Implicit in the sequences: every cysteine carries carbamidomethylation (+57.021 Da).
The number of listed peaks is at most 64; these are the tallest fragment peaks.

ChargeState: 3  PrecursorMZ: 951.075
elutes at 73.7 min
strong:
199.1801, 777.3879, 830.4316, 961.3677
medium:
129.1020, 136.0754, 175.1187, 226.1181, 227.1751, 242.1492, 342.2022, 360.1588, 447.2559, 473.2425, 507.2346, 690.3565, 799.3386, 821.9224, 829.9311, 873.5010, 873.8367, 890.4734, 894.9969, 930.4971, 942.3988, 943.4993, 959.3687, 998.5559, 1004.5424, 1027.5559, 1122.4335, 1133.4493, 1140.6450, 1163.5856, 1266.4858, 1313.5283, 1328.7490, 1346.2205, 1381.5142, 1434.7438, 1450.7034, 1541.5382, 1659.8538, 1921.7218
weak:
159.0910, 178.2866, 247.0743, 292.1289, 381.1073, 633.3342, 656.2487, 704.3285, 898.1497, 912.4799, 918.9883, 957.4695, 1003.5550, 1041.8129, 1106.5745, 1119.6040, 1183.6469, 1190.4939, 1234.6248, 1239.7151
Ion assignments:
  175.1187 y1 +R
  507.2346 y4 +CTA
  799.3386 y6 +YE
  959.3687 y7 +C
  1122.4335 y8 +Y
  1266.4858 y10 +GS
  1381.5142 y11 +D
  1541.5382 y12 +C
  1921.7218 y15 +PPW
  961.3677 y15++
  1133.4493 y18++ +SKE
  227.1751 b2 +LL
  342.2022 b3 +D
  473.2425 b4 +M
  930.4971 b8
  1027.5559 b9 +P
  912.4799 b8-H2O
  199.1801 a2
  360.1588 internal-LDM
  656.2487 internal-PPWCD
  136.0754 immonium Y
  159.0910 immonium W
ID: LLDMLSKEPPWCDGSYCYECTAR
Assignment confidence: secure, 99%
Other candidates: none
Calculated monoisotopic mass: 2850.2121 Da; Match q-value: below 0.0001; Precursor neutral mass: 2850.203 Da; Order taken from the database: S6-E8, P10-W11, G14-S15, Y18-E19, C20-A22

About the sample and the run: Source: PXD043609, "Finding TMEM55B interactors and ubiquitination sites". Source species: Homo sapiens. Experimental condition: strain: U2OS; material: cells; genotype: overexpression of TMEM55B-GFP; extract: GFP immunoprecipitation, gel bands. Digestion protease: trypsin. Mass spectrometer Orbitrap Fusion Lumos, fragmentation HCD.